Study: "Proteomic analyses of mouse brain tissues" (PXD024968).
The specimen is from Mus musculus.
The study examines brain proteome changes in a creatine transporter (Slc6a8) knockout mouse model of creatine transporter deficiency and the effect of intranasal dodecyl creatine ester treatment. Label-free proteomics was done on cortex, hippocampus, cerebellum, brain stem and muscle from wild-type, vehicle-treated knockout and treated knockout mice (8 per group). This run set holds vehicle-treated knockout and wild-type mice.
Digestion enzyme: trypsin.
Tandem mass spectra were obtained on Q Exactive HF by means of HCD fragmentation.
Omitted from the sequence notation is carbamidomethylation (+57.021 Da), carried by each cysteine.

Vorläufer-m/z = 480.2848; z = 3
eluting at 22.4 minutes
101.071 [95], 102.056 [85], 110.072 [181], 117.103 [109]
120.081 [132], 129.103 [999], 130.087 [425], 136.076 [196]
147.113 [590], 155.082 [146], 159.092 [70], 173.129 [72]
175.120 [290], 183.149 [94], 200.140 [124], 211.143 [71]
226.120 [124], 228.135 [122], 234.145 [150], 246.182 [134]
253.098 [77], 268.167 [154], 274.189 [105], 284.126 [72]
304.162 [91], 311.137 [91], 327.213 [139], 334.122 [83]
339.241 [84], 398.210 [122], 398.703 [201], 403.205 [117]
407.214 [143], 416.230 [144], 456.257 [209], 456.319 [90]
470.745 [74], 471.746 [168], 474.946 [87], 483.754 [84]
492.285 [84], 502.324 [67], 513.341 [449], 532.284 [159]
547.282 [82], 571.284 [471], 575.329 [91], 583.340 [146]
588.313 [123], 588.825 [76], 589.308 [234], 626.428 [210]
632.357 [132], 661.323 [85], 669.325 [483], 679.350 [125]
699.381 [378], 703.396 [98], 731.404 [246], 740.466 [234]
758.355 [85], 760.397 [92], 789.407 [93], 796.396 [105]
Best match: RAVEDKNIGPLVK - 99%
Elemental formula: C63H111N19O19
Mass error: +1.5 ppm
From protein: NADH-ubiquinone oxidoreductase 75 kDa subunit, mitochondrial (Ndufs1, Q91VD9)
Location: 158-170
Protein's organism: Mus musculus
Residues whose order the peaks leave open: R1-V3, P10-L11
Fragment annotation:
immonium E	102.056
y1-H2O	129.103
y1-NH3	130.087
y1	147.113
y2	246.182
IGP internal	268.167
b3	327.213
b7-H2O++	398.210
b7-NH3++	398.703
b7++	407.214
b4	456.257
y4	456.319
b9-NH3++	483.754
y5	513.341
b10-NH3++	532.284
b5	571.284
b11-NH3++	588.825
y6	626.428
b6	699.381
y7	740.466
b7-NH3	796.396